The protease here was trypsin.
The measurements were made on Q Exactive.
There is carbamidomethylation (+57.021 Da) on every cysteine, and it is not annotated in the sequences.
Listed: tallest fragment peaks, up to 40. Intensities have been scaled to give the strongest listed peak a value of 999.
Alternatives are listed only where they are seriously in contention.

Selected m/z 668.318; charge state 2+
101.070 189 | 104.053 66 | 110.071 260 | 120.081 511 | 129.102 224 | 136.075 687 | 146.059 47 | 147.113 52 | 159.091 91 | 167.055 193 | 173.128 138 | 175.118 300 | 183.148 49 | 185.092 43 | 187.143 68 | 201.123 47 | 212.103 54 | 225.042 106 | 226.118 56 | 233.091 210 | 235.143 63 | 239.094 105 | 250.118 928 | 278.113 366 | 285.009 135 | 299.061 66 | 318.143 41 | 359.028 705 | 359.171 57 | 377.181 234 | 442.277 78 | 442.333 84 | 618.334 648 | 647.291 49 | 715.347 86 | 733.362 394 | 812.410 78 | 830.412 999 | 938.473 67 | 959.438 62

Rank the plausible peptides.
NYVEPDGSLWR
How sure: almost certain

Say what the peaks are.
136.075 (imm(Y)), 159.091 (imm(W)), 173.128 (int. SL-CO), 175.118 (y1), 201.123 (int. SL), 250.118 (a2), 278.113 (b2), 359.171 (b3-H2O), 377.181 (b3), 618.334 (y5), 715.347 (y6-H2O), 733.362 (y6), 812.410 (y7-H2O), 830.412 (y7)

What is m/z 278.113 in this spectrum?
Ion: b2. m/z: 278.113. Corresponds to the first 2 residues (NY), charge 1+.